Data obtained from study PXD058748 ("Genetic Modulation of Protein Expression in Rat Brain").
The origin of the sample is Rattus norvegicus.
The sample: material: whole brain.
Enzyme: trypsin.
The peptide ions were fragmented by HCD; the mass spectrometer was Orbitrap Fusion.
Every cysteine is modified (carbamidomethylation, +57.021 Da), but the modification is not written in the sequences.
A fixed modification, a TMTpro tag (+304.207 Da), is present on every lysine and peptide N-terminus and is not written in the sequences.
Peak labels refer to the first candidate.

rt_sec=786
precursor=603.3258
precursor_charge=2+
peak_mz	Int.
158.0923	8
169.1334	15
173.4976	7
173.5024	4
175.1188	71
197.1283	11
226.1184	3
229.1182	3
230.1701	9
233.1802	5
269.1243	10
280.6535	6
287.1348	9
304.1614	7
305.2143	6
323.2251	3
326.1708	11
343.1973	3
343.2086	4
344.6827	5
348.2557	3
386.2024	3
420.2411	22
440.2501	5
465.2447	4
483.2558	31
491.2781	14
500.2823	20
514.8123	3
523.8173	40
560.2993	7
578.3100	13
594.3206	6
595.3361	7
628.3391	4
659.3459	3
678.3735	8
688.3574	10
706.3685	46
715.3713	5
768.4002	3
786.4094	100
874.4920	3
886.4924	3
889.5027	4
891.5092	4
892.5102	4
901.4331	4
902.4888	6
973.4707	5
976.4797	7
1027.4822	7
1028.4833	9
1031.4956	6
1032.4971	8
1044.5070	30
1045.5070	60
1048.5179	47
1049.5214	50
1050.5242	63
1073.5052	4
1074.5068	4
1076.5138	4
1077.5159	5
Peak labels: 158.0923 = y(1)-NH3, 169.1334 = internal PV-CO, 175.1188 = y(1), 197.1283 = internal PV, 226.1184 = internal QP, 229.1182 = internal VE, 287.1348 = y(2)-NH3, 304.1614 = y(2), 305.2143 = cleaved tag, 326.1708 = internal PVE, 386.2024 = y(3)-NH3, 420.2411 = b(1), 483.2558 = y(4)-NH3, 491.2781 = b(2), 500.2823 = y(4), 560.2993 = b(3)-H2O, 578.3100 = b(3), 594.3206 = prec-H2O(2+), 628.3391 = y(5), 678.3735 = a(4), 688.3574 = b(4)-H2O, 706.3685 = b(4), 715.3713 = y(6), 768.4002 = y(7)-H2O, 786.4094 = y(7), 874.4920 = a(6), 902.4888 = b(6)
Candidate sequences: {"DASQPVER": 0.99}
Monoisotopic mass: 1204.6373 Da
Backbone bonds with an ion: 6 of 7
Protein: GATOR2 complex protein WDR24 (Wdr24, A0A8I6AND7)
Protein positions: 330-337
Measured neutral mass: 1204.637 Da
Residues whose order the peaks leave open: P5-V6